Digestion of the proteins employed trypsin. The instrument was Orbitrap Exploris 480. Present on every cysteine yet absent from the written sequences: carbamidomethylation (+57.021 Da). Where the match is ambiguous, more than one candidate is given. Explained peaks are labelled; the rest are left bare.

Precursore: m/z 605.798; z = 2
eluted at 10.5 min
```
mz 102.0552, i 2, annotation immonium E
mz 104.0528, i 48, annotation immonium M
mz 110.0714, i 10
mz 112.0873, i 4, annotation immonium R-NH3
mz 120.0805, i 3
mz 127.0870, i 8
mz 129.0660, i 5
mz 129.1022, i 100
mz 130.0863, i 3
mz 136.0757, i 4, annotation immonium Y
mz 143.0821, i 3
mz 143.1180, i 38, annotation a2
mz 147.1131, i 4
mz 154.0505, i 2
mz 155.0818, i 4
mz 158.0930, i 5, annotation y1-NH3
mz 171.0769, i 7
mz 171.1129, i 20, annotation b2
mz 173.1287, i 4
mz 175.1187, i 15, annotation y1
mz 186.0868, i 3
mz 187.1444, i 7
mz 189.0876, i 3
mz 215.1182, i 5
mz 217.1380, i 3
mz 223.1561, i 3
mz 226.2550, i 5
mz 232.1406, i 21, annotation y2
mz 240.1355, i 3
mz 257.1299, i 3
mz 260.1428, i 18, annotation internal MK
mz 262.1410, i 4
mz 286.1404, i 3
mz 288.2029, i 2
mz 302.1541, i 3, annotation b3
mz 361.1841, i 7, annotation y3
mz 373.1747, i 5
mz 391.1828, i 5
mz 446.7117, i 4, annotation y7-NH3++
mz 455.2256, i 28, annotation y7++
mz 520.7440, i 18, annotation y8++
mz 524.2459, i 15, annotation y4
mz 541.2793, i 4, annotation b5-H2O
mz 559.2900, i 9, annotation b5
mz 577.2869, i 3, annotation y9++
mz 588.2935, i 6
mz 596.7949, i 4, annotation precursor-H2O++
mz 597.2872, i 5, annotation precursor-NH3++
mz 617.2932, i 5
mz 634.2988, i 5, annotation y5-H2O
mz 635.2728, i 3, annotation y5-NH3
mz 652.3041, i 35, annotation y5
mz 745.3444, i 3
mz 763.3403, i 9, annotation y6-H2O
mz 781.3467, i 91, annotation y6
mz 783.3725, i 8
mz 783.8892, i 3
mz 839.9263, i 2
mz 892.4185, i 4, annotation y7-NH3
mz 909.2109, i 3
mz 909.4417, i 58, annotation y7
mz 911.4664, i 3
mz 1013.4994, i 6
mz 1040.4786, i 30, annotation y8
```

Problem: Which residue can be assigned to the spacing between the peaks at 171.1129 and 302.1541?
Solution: Taking the difference yields 131.0412, in agreement with methionine (M), residue mass 131.0405.

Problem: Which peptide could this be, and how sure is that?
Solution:
  GLMKEQYEGR | 0.99

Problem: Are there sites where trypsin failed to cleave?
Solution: Missed cleavages: 1; C-terminal to K4.

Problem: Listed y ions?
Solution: y1, y2, y3, y4, y5, y6, y7, y8 and y9.

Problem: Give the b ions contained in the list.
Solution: b2, b3 and b5.